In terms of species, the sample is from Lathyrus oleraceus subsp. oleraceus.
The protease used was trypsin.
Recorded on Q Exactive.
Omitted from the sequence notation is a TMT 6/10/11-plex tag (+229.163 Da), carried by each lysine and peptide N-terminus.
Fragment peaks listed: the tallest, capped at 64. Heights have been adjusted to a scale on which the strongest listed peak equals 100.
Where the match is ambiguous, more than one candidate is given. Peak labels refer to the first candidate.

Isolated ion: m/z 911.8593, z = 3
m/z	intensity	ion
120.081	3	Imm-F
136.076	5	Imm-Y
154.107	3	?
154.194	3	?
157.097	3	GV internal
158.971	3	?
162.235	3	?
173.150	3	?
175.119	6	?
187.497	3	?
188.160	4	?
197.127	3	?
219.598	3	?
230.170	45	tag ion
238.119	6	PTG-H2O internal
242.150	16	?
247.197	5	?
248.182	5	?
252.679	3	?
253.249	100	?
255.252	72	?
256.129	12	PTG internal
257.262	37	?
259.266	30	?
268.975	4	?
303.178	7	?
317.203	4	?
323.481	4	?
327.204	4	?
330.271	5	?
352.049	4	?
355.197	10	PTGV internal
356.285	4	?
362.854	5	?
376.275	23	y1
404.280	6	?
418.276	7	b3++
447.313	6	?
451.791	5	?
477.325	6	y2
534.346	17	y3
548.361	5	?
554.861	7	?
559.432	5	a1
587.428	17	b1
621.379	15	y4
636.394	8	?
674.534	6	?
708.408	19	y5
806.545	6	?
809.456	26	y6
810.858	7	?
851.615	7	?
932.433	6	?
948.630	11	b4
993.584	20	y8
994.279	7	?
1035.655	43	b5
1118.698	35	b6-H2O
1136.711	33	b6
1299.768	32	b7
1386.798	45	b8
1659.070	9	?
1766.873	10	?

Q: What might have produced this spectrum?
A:
1. KFTISTYSPTGVAITSSGTK | 99%

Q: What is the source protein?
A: Outer plastidial membrane protein porin (POR1, P42054, Pisum sativum), residues 28 to 47 (other genes whose proteins hold it: 2).

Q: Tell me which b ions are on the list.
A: b1, b3, b4, b5, b6, b7 and b8.

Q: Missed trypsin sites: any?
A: After K1; 1 in total.

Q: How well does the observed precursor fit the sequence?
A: The calculated m/z equals 911.8596; accordingly, the error equals -0.3 ppm.